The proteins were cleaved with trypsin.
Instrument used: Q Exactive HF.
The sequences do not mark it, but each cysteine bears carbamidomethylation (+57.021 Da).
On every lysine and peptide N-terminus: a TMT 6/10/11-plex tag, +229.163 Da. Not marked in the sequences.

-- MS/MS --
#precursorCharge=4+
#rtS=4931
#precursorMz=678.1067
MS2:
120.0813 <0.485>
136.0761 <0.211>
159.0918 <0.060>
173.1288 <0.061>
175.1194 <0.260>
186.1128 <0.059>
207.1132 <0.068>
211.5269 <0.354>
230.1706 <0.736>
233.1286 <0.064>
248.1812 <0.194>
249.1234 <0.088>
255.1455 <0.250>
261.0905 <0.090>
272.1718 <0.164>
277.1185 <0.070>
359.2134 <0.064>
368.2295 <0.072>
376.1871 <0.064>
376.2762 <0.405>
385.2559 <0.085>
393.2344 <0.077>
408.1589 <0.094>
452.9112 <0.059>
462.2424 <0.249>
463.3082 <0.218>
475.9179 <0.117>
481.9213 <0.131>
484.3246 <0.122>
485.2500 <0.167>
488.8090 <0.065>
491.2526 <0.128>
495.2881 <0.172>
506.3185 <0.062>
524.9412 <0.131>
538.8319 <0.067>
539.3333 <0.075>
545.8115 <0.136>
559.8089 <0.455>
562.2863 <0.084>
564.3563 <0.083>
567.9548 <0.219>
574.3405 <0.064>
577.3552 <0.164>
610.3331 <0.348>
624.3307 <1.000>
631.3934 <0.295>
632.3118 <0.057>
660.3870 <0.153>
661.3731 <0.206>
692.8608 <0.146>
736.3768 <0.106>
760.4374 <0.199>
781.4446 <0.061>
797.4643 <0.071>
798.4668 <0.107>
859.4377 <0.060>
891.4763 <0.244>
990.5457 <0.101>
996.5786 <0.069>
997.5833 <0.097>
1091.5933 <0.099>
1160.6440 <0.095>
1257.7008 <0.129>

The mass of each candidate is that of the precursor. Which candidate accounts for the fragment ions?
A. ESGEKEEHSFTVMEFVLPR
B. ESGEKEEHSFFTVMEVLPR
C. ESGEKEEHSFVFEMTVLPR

Answer: A, ESGEKEEHSFTVMEFVLPR.

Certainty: 99%
Explained peaks: 624.3307 is b7 2+, 230.1706 is whole tag, 120.0813 is imm(F), 559.8089 is b6 2+, 631.3934 is y5, 175.1194 is y1, 255.1455 is y2-NH3, 462.2424 is b8 3+, 891.4763 is y7, 760.4374 is y6, 495.2881 is b5 2+, 272.1718 is y2, 692.8608 is b8 2+, 491.2526 is b9 3+, 484.3246 is y4, 736.3768 is b9 2+, 990.5457 is y8, 1091.5933 is y9, 408.1589 is internal MEF, 261.0905 is internal ME, 249.1234 is internal FT, 385.2559 is y3, 368.2295 is y3-NH3, 277.1185 is internal EF, 376.1871 is internal EFV, 359.2134 is b1, 632.3118 is b4